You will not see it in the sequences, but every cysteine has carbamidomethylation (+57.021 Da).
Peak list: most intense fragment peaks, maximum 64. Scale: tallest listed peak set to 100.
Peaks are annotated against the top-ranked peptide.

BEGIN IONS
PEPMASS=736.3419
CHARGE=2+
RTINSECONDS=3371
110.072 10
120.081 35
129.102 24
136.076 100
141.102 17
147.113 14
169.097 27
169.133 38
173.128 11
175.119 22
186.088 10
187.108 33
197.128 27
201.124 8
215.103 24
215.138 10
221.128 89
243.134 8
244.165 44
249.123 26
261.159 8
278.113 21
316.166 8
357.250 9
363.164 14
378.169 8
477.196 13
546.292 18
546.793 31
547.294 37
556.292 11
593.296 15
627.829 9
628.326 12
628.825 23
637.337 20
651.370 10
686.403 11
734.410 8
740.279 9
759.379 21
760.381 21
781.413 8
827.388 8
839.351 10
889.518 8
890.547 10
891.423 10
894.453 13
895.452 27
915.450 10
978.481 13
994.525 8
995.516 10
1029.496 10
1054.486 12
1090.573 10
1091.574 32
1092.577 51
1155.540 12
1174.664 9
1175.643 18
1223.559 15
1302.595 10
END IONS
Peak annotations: 147.113 = y1 | 244.165 = y2 | 357.250 = y3 | 734.410 = y6 | 978.481 = y8 | 1223.559 = y10 | 249.123 = b2 | 363.164 = b3 | 129.102 = y1-H2O | 221.128 = a2 | 378.169 = int(YVD) | 120.081 = Imm-F | 136.076 = Imm-Y
ID: TFNMDEYVDIPK, 99%
PTMs: none | Molecular formula: C66H98N14O22S | Calculated mass: 1470.6701 Da | Source protein: Glucosamine-6-phosphate isomerase (PSYICH_LOCUS4717, A0A9P0CQ95) | Protein positions: 68-79 | Species: Psylliodes chrysocephalus | Precursor neutral mass: 1470.669 Da | Residues the ladder does not order: T1-F2, D5-E6, Y7-D9

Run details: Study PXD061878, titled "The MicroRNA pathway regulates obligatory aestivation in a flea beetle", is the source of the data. Source species: Psylliodes chrysocephalus. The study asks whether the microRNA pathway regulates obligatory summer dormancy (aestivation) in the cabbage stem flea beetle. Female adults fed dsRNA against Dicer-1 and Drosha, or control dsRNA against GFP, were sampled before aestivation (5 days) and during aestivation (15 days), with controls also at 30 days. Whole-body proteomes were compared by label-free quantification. Recorded for this sample: material: whole body, adult females (pool of 4). The proteins had been digested by trypsin. Setup: Q Exactive, HCD.